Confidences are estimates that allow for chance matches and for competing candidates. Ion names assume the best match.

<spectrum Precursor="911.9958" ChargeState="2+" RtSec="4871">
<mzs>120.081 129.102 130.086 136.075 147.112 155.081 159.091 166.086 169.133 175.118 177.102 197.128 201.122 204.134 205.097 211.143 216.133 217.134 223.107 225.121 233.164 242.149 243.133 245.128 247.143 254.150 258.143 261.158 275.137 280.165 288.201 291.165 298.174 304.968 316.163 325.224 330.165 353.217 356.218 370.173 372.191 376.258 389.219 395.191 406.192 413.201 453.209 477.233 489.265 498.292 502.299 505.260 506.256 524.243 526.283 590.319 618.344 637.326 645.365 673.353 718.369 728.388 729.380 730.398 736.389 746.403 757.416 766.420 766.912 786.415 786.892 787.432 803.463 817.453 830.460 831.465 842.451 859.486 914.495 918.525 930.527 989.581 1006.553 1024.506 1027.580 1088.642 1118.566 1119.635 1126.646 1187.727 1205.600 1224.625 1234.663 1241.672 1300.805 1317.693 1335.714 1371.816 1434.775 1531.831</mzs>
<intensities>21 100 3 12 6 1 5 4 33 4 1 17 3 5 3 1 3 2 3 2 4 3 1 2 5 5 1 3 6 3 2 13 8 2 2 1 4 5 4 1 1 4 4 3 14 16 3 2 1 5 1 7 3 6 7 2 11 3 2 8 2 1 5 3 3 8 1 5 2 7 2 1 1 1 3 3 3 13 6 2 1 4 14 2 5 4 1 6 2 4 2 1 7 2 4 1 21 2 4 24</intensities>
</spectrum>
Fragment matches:
  147.11 y1 +K
  204.13 y2 +G
  291.17 y3 +S
  406.19 y4 +D
  505.26 y5 +V
  618.34 y6 +L
  746.40 y7 +Q
  859.49 y8 +L
  1006.55 y9 +F
  1119.64 y10 +L
  1234.66 y11 +D
  1335.71 y12 +T
  1434.78 y13 +V
  1531.83 y14 +P
  766.42 y14^2
  830.46 y15^2 +K
  389.22 b3 +YKP
  766.91 b13^2
  129.10 y1-H2O
  130.09 y1-NH3
  728.39 y7-H2O
  729.38 y7-NH3
  1317.69 y12-H2O
  757.42 y14-H2O^2
  275.14 b2-NH3
  372.19 b3-NH3
  280.17 internal-PVT-H2O
  298.17 internal-PVT
  325.22 internal-KPV
  330.17 internal-TDL
  413.20 internal-PVTD
  477.23 internal-TDLF
  502.30 internal-LFLQ
  526.28 internal-PVTDL
  673.35 internal-PVTDLF
  120.08 imm F
  136.08 imm Y
Match: YKPVTDLFLQLVDSGK
Est. probability: 0.99
Other possibilities: none found
PTMs: none
Chemical formula: C85H135N19O25
Error: -5.8 ppm
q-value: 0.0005
Precursor neutral mass: 1821.977 Da
Cleavage: one end was not made by the enzyme

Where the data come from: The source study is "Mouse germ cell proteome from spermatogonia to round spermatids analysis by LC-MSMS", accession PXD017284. Species of origin: Mus musculus. Recorded for this sample: material: male germ cells; fraction: fraction 5. Digestion protease: trypsin. Acquisition details: instrument Q Exactive HF, fragmentation HCD.